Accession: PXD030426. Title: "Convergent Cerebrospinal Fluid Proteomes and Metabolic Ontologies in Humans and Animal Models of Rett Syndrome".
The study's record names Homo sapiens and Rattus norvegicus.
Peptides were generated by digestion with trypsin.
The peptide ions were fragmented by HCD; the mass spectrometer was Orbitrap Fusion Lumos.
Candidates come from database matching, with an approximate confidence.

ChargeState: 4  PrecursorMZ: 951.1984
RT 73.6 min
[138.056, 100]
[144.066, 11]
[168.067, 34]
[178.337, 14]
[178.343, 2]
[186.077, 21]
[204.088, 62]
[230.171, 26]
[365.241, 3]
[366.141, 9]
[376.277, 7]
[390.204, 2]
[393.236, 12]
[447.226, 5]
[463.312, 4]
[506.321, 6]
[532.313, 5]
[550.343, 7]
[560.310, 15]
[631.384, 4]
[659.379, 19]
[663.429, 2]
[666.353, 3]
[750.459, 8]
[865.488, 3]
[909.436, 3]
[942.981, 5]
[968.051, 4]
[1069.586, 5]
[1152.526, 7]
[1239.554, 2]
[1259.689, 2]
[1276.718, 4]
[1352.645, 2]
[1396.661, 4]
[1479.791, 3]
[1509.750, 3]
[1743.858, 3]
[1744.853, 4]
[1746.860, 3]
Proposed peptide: [TMT6plex]-C[Carbamidomethyl]GLVPVLAENYN[Glycan:HexNAc6Hex4]K[TMT6plex]
Reliability: 90%
Chemical formula: C153[13C]8H263N25[15N]2O74S
Calculated mass: 3800.7576 Da
Matched intensity: 77%
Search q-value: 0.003
Protein: Serotransferrin (TF, P02787)
Species: Homo sapiens
Residues whose order the peaks leave open: P5-N12
Ions assigned:
- y1+, 376.28
- y9+, 1276.72
- b1+, 390.20
- b2+, 447.23
- b3+, 560.31
- b4+, 659.38
- y9-NH3+, 1259.69
- a3+, 532.31
- a4+, 631.38
- HexNAc fragment oxonium, 138.06
- HexNAc fragment oxonium, 144.07
- HexNAc-2H2O oxonium, 168.07
- HexNAc-H2O oxonium, 186.08
- HexNAc oxonium, 204.09
- HexHexNAc oxonium, 366.14
- Y0++, 968.05
- Y1++, 1069.59
- intact tag, 230.17